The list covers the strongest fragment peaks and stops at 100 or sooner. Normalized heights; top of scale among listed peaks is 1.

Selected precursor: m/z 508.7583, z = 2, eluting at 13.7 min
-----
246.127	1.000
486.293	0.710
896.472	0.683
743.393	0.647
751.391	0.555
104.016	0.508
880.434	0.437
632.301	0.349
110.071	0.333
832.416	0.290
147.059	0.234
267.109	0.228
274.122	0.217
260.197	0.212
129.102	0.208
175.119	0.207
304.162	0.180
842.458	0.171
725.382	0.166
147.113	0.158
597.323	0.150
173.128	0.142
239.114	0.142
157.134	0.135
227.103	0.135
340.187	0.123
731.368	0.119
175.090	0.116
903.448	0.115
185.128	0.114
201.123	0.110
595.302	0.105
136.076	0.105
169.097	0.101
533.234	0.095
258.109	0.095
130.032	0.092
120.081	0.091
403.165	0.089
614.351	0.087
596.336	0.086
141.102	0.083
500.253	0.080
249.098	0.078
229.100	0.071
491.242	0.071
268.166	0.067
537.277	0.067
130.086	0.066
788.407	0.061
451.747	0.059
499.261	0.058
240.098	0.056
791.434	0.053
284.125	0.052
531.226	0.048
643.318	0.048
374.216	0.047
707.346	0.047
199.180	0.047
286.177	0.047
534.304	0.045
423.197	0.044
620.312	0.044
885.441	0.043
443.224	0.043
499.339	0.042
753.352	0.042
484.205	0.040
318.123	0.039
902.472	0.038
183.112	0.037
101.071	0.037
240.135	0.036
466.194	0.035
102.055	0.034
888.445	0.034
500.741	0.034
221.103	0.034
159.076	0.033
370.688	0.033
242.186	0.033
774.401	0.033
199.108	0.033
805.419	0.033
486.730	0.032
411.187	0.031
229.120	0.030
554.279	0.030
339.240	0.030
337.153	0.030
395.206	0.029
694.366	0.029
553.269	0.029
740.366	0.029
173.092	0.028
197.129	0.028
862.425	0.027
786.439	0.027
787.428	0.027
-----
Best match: C(+71.04)VEQPELK (90%)
Calculated mass: 1015.5008 Da | Error: +1.2 ppm | Cleavages seen: 6 of 7 | From protein: Sortilin (SORT1, Q99523) | Protein positions: 688-695 | Organism: Homo sapiens
Annotated peaks: y1 (147.113) | y2 (260.197) | y4 (486.293) | y5 (614.351) | y6 (743.393) | y7 (842.458) | b2 (274.122) | b3 (403.165) | b4 (531.226) | y1-H2O (129.102) | y1-NH3 (130.086) | y2-H2O (242.186) | y5-H2O (596.336) | y5-NH3 (597.323) | y6-H2O (725.382) | a1 (147.059) | a2 (246.127) | internal PEL (340.187) | internal EQPE (484.205) | imm Q (101.071) | imm E (102.055)

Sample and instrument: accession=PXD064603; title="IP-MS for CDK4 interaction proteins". Sample origin: Homo sapiens. Experimental condition: strain: HEK-293T; material: cells; genotype: Flag-CDK4 overexpression; treatment: anti-Flag immunoprecipitation; time: 48 h after transfection; extract: Flag M2-agarose pull-down, SDS-PAGE. Proteolysis was carried out with trypsin. The mass spectrometer used was Orbitrap Fusion Lumos, with HCD as the fragmentation method.